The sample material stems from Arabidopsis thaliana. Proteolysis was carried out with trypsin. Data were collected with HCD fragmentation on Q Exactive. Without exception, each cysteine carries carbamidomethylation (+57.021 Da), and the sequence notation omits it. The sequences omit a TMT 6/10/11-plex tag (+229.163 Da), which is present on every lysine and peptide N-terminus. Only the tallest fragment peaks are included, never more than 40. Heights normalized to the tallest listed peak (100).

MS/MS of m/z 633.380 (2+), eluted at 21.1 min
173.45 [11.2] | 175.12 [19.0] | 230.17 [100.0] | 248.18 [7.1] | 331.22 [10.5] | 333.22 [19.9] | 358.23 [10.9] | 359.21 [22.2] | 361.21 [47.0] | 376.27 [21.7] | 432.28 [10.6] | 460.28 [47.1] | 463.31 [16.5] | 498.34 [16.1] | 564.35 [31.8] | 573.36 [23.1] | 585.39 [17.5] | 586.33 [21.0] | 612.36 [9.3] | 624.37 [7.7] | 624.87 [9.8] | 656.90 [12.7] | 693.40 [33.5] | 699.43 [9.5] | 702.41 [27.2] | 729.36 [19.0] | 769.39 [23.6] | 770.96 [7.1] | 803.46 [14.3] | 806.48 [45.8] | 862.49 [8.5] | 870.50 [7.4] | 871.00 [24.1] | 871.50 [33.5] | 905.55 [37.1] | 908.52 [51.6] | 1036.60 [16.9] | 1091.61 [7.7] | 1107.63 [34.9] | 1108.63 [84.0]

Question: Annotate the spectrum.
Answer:
| m/z | ion |
|---|---|
| 230.17 | intact tag |
| 333.22 | a1 |
| 361.21 | b1 |
| 376.27 | y1 |
| 432.28 | a2 |
| 460.28 | b2 |
| 463.31 | y2 |
| 564.35 | y3 |
| 573.36 | b3 |
| 624.37 | precursor-H2O^2 |
| 624.87 | precursor-NH3^2 |
| 693.40 | y4 |
| 702.41 | b4 |
| 803.46 | b5 |
| 806.48 | y5 |
| 905.55 | y6 |

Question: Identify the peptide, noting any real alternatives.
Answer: MVIETSK [0.99]

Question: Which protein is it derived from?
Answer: Bifunctional 3-dehydroquinate dehydratase/shikimate dehydrogenase, chloroplastic (EMB3004, Q9SQT8), residues 108 to 114.

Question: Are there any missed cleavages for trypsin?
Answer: Zero missed sites.

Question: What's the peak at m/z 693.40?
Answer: The ion y4 gives the peak at m/z 693.40; it corresponds to the last 4 residues (ETSK), charge 1+.